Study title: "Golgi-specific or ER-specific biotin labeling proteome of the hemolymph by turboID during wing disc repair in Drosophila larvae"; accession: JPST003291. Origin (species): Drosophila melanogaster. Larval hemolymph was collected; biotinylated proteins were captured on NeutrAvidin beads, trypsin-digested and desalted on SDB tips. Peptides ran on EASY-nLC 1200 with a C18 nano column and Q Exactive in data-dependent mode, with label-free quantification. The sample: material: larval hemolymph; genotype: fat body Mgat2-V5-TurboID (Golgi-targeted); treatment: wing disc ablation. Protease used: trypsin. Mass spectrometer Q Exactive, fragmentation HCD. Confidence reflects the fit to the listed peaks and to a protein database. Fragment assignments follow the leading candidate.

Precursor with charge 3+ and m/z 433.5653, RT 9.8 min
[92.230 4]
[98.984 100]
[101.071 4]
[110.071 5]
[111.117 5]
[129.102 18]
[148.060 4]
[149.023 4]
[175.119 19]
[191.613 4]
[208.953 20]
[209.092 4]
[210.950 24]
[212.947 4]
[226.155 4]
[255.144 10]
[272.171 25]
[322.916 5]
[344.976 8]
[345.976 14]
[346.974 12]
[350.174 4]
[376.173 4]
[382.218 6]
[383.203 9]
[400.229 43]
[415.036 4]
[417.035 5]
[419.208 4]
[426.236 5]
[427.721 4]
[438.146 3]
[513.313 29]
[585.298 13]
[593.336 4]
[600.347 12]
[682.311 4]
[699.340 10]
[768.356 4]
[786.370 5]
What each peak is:
m/z 175.119: y1
m/z 272.171: y2
m/z 400.229: y3
m/z 513.313: y4
m/z 600.347: y5
m/z 226.155: b2
m/z 585.298: b6
m/z 699.340: b7
m/z 350.174: b7++
m/z 786.370: b8
m/z 255.144: y2-NH3
m/z 382.218: y3-H2O
m/z 383.203: y3-NH3
m/z 682.311: b7-NH3
m/z 768.356: b8-H2O
m/z 426.236: int SIQP
m/z 101.071: imm. Q
Suggested sequence: KPGTSNNSIQPR
Posterior probability: 0.99
Close rivals: -
PTMs: none
Chemical formula: C53H91N19O19
Calculated mass: 1297.6739 Da
Precursor error: +0.2 ppm
Backbone bonds with an ion: 7 of 11
Protein match: GH14572p (Gbp2, Q7K533)
Location: 315-326
Taxon: Drosophila melanogaster